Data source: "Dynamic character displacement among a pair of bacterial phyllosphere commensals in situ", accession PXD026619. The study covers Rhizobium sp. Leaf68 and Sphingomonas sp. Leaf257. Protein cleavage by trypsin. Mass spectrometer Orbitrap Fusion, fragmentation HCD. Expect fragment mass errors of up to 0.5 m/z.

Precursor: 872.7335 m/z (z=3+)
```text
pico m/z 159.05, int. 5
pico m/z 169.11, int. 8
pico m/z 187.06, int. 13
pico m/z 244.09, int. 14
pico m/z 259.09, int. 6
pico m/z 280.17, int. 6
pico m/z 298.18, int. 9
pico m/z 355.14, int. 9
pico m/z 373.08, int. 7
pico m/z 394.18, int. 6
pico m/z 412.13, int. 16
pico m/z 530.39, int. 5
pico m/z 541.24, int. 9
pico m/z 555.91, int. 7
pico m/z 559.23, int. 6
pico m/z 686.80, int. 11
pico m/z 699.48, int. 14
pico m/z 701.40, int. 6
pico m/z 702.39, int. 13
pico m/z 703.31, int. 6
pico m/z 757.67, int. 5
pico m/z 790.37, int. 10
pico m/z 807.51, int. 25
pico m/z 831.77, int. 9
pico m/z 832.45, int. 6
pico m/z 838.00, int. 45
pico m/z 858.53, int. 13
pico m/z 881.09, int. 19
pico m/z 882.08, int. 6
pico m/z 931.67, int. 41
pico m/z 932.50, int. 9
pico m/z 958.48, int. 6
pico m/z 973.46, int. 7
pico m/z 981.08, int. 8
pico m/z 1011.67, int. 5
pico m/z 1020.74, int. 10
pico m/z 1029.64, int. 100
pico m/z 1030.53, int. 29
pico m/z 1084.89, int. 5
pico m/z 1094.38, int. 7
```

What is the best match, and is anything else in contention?
GEGGEEPVTFTDTGEHDGVGGTGGVVR (99%)

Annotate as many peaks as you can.
y8 = 702.39, y10 = 858.53, y11 = 973.46, y12^2 = 555.91, y15^2 = 699.48, y17^2 = 807.51, y18^2 = 881.09, y19^2 = 931.67, y20^2 = 981.08, y21^2 = 1029.64, y21^3 = 686.80, b2 = 187.06, b3 = 244.09, b6 = 559.23, y3-18 = 355.14, b2-18 = 169.11, b5-18 = 412.13, b6-18 = 541.24, a2 = 159.05, y8 13C = 703.31